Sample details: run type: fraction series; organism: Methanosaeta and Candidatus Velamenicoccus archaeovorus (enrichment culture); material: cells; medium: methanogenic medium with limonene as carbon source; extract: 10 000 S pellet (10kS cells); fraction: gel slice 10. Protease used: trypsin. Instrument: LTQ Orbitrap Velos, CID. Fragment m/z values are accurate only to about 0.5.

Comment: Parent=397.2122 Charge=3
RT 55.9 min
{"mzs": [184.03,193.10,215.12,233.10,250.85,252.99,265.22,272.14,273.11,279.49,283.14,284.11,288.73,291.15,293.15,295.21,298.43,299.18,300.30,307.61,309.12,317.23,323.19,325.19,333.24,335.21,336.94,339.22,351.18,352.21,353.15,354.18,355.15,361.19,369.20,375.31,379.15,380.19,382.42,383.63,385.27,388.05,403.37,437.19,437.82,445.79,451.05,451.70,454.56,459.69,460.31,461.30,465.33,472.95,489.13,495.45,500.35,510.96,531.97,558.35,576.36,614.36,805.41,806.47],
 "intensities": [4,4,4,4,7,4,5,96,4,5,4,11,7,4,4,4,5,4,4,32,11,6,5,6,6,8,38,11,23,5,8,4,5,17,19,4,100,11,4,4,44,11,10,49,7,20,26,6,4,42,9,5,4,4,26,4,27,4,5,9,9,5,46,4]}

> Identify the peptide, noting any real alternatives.
* IFDISNDIPR: near certain, 99%

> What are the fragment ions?
y2+ at 272.14, b7+ at 805.41, y3+ at 385.27, b8++ at 459.69, b6-H2O++ at 336.94, y5++ at 307.61, y4+ at 500.35, y6++ at 351.18, b7++ at 403.37, b5+ at 576.36, b5-H2O+ at 558.35, y5+ at 614.36, y8++ at 465.33, b7+ M+1 at 806.47

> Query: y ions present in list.
y2, y3, y4, y5, y6 and y8.

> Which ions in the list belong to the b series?
b5, b7 and b8.

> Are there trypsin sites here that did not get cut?
Zero.

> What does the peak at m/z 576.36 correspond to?
That's b5+ at m/z 576.36, in other words the first 5 residues (IFDIS), charge 1+.